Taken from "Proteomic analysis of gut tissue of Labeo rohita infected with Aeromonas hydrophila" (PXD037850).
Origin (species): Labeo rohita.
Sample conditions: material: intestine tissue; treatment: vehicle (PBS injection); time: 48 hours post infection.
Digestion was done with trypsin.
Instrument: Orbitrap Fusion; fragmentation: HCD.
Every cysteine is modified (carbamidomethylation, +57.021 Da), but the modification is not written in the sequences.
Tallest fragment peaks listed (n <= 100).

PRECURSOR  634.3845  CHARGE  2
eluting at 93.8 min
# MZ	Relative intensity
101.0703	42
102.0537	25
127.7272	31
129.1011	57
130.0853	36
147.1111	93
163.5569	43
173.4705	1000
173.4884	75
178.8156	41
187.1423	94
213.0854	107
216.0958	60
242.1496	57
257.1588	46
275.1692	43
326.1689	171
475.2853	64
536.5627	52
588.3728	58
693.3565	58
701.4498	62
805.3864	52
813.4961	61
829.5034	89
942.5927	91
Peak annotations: 147.1111: y1 +K | 275.1692: y2 +Q | 475.2853: y4 +SL | 588.3728: y5 +I | 701.4498: y6 +L | 829.5034: y7 +Q | 942.5927: y8 +L | 213.0854: b2 +DP | 326.1689: b3 +L | 129.1011: y1-H2O | 130.0853: y1-NH3 | 257.1588: y2-H2O | 101.0703: imm Q
Peptide matches: {"DPLLQLISLQK": "near certain, 99%"}
Molecular formula: C58H102N14O17
Intensity explained: 37%
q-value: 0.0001
Protein: von Willebrand factor A domain-containing protein 5A (H4Q32_010622, A0ABQ8LUQ8)
Residues: 593-603
Neutral mass: 1266.754 Da